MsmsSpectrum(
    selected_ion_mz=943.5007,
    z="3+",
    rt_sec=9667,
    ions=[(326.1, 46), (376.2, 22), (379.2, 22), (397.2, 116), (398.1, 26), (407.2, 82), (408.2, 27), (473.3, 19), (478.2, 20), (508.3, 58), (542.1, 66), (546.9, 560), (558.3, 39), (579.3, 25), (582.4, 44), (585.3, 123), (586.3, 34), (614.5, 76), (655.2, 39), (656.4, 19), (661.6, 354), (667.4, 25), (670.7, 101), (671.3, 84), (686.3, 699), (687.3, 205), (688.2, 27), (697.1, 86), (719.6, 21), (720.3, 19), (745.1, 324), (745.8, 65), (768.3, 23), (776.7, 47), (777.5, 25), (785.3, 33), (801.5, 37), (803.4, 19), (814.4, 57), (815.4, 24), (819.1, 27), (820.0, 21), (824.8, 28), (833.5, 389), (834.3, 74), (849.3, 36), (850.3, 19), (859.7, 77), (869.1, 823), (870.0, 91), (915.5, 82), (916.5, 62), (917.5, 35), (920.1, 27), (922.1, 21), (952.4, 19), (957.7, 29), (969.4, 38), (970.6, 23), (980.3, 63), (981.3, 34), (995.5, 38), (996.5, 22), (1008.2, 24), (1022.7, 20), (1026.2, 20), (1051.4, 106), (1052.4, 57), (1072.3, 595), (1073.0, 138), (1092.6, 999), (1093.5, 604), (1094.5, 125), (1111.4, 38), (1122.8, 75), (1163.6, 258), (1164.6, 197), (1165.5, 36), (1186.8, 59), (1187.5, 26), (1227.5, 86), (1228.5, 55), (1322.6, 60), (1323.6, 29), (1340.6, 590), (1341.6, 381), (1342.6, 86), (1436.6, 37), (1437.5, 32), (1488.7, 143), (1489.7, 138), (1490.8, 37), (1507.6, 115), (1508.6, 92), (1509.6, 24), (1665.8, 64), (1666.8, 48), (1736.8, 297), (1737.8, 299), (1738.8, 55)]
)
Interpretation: GTGLQPGEEELPDIAPPLVTPDEPK[TMT6plex] (prob. 50%)
Peak assignments: [(376.2, "y1"), (473.3, "y2"), (585.3, "y3-17"), (586.3, "y3-17 iso1"), (661.6, "y10^2+"), (697.1, "y11^2+"), (814.4, "y5"), (815.4, "y5 iso1"), (859.7, "y14^2+"), (915.5, "y6"), (957.7, "b19^2+"), (1008.2, "b20^2+"), (1186.8, "y20^2+"), (1227.5, "b24^2+"), (1436.6, "b14"), (1437.5, "b14 iso1"), (1507.6, "b15"), (1508.6, "b15 iso1")]

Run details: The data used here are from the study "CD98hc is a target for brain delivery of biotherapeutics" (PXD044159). Source species: Homo sapiens. Digestion was done with trypsin. Mass spectrometer: Orbitrap Fusion. Fragmentation method: CID. MS2 resolution: low (0.5 m/z tolerance).